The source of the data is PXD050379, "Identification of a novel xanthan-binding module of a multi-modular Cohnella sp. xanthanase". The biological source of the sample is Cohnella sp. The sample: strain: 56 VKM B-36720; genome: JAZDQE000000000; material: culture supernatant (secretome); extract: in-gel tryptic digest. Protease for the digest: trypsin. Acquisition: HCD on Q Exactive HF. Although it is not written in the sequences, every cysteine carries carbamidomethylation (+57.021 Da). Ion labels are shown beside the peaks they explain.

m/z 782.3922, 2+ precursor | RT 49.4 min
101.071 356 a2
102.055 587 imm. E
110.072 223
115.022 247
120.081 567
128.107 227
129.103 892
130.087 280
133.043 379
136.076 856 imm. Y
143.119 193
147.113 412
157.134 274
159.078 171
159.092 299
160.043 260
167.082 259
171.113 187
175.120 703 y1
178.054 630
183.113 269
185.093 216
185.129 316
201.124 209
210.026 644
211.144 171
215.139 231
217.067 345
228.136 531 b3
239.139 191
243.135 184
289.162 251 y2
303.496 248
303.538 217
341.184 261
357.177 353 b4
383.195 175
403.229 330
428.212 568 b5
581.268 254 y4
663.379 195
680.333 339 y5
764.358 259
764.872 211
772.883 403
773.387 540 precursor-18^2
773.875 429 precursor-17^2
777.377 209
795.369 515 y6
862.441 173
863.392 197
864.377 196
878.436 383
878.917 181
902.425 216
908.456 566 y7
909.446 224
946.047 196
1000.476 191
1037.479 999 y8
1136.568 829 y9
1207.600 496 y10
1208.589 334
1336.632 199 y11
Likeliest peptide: AGVEAVELDVYENR, probability 0.99
Molecular formula: C67H106N18O25; Monoisotopic mass: 1562.7577 Da; Precursor error: +7.8 ppm; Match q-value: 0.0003; Protein match: uroporphyrinogen-III C-methyltransferase (cobA, A0ABT6TEV1); Position in protein: 406-419; Precursor neutral mass: 1562.770 Da; Residues whose order the peaks leave open: A1-V3, Y11-E12